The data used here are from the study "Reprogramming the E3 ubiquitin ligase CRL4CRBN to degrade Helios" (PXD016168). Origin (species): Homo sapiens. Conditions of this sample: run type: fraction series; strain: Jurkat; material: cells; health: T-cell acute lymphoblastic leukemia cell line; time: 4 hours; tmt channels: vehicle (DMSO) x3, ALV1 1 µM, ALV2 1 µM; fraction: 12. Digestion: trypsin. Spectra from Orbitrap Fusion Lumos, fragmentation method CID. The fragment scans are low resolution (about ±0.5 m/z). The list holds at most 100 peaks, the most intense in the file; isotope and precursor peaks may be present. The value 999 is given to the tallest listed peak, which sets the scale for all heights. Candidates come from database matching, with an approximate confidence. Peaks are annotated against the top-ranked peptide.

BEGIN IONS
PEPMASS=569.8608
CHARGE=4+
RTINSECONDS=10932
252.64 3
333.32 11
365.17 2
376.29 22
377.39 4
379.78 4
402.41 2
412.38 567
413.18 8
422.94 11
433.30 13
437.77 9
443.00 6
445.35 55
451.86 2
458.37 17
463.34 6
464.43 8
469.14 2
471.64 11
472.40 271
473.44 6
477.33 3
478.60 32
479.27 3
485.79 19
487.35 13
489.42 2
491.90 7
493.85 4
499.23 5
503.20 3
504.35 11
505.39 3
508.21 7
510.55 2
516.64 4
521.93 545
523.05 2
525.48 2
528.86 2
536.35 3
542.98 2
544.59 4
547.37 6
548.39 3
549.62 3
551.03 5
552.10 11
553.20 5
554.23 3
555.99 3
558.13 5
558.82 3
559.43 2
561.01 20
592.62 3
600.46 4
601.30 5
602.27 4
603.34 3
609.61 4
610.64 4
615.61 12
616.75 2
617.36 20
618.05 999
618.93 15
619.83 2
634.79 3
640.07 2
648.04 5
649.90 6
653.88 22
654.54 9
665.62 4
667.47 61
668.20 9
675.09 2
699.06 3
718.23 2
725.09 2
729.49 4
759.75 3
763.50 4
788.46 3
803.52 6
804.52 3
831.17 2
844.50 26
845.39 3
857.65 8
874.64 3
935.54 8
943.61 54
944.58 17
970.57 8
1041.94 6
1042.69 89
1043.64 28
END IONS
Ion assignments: 376.29 (y1), 618.05 (y7²⁺), 412.38 (y7³⁺), 667.47 (y8²⁺), 445.35 (y8³⁺), 478.60 (y9³⁺), 844.50 (b6), 943.61 (b7), 472.40 (b7²⁺), 1042.69 (b8), 521.93 (b8²⁺), 377.39 (y1 M+1), 845.39 (b6 M+1), 944.58 (b7 M+1), 1043.64 (b8 M+1)
Peptide call: (+229.16)-GSLLEDVVPPIK(+229.16)PPK(+229.16)
Estimated confidence: probable, 90%
Modified residues: a TMT 6/10/11-plex tag on the N-terminus, a TMT 6/10/11-plex tag on K12 and a TMT 6/10/11-plex tag on K15
Theoretical neutral mass: 2275.4124 Da
Error: +0.7 ppm
Intensity explained: 85%
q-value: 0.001
Measured neutral mass: 2275.414 Da
Residues whose order the peaks leave open: G1-D6, P9-P14